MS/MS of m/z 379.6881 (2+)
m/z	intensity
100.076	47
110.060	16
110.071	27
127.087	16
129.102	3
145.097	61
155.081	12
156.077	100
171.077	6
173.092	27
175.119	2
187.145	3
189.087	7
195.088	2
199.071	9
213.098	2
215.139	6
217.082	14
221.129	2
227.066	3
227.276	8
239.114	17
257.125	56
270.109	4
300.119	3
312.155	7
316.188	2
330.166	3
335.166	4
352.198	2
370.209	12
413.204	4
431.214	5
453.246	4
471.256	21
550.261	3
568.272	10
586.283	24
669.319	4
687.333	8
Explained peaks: y1 156.077; y2 257.125; y3 370.209; y4 471.256; y5 586.283; y6 687.333; b2 173.092; y2-H2O 239.114; y3-H2O 352.198; y4-H2O 453.246; y5-H2O 568.272; y6-H2O 669.319; y6-H2O++ 335.166; b2-H2O 155.081; b3-H2O 270.109; a2 145.097; int TL-CO 187.145; int TD-CO 189.087; int TD-H2O 199.071; int TL 215.139; int TD 217.082; int DTL-H2O 312.155; int TLT 316.188; int DTL 330.166; int TDTL 431.214; imm(H) 110.071
Proposed peptide: ATDTLTH 0.99
Modifications: none
Chemical formula: C31H51N9O13
Calculated monoisotopic mass: 757.3606 Da
Precursor mass error: +1.3 ppm
Share of listed intensity explained: 79%
Cleavages seen: 6 of 6
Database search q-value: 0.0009
Specificity: one end was not made by the enzyme

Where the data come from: Proteins were digested with trypsin. Tandem mass spectra were obtained by HCD.